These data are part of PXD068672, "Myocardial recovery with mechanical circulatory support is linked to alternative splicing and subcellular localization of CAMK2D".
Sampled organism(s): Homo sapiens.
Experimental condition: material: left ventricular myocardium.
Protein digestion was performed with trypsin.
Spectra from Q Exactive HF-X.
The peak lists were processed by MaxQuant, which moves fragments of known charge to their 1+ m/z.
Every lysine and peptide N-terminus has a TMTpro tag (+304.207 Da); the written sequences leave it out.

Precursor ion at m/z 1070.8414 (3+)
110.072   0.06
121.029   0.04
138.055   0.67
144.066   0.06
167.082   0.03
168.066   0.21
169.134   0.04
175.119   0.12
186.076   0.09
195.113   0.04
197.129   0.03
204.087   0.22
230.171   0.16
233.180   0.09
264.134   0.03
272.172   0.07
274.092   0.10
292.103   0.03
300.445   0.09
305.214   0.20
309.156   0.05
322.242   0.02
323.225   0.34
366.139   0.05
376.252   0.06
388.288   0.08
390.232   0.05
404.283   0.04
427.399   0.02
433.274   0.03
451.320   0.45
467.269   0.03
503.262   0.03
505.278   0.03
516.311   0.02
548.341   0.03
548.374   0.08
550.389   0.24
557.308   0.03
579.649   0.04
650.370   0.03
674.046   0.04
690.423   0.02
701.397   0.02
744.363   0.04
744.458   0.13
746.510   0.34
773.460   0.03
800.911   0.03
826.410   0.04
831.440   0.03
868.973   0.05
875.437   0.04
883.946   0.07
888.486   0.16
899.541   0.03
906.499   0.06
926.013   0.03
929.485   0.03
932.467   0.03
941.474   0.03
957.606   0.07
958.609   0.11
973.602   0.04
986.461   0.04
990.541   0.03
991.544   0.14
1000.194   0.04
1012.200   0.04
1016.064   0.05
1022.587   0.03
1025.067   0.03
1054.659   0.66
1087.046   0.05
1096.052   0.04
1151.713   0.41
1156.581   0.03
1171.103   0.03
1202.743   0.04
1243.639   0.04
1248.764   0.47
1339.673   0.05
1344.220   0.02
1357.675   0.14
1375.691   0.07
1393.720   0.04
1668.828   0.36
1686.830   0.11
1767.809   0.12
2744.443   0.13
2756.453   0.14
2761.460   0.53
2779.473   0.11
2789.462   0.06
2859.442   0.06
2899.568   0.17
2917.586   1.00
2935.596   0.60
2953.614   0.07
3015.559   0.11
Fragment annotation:
y1+: 451.32
y2+: 550.39
y4+: 746.51
y6+: 957.61
y7+: 1054.66
y8+: 1151.71
y9+: 1248.76
b1+: 376.25
b2+: 433.27
b4+: 690.42
b6+: 986.46
b3-H2O+: 516.31
b5-H3PO4+: 773.46
b6-H3PO4+: 888.49
int. PPN: 309.16
int. PPPPN: 503.26
int. PPNPV: 505.28
tag ion: 305.21
Peptide call: AGTRT[+79.9663]DS[+79.9663]REDEIS[+79.9663]PPPPNPVVK
Confidence in the match: 40%
Alternative assignments: AGT[+79.9663]RTDS[+79.9663]REDEIS[+79.9663]PPPPNPVVK, 15%; anything else, 45%
Positional isomers that this scan does not fully resolve.
Observed mass: 3209.502 Da